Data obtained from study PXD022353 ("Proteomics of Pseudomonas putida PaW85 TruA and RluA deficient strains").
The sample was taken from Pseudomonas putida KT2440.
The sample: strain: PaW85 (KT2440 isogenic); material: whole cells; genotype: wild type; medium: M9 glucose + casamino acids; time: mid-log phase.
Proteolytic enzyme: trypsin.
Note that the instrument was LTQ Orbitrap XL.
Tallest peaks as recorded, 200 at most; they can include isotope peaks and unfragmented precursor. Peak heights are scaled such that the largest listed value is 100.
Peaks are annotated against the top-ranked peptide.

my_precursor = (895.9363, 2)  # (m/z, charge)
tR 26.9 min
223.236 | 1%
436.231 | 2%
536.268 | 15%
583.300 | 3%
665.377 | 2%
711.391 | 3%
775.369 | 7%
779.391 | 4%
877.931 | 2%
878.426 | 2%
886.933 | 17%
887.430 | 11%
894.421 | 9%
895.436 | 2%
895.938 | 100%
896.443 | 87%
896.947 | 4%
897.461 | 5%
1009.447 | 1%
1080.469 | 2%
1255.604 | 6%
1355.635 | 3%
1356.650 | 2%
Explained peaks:
y(4)+: 536.268
y(6)+: 779.391
y(8)+: 1009.447
y(9)+: 1080.469
y(11)+: 1355.635
y(13)++: 775.369
b(4)+: 436.231
b(5)+: 583.300
b(6)+: 711.391
b(11)+: 1255.604
prec-H2O++: 886.933
prec++: 895.938
prec-H2O++ iso1: 887.430
prec++ iso1: 896.443
prec++ iso2: 896.947
y(11)+ iso1: 1356.650
Sequences that fit:
1) LQGHFKAN(+0.98)DKDHHSR [95%]
Modified residues: deamidation on N8
Molecular formula: C76H115N27O24
Calculated monoisotopic mass: 1789.8608 Da
Precursor mass error: -1.6 ppm
Intensity explained: 92%
Cleavages seen: 7 of 14
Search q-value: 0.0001
Protein: Small ribosomal subunit protein uS15 (rpsO, Q88DV9)
Location: 39-53
Protein's organism: Pseudomonas putida
Neutral mass: 1789.858 Da
Residues the ladder does not order: L1-Q2, G3-H4, N8-D9, K10-D11, H12-R15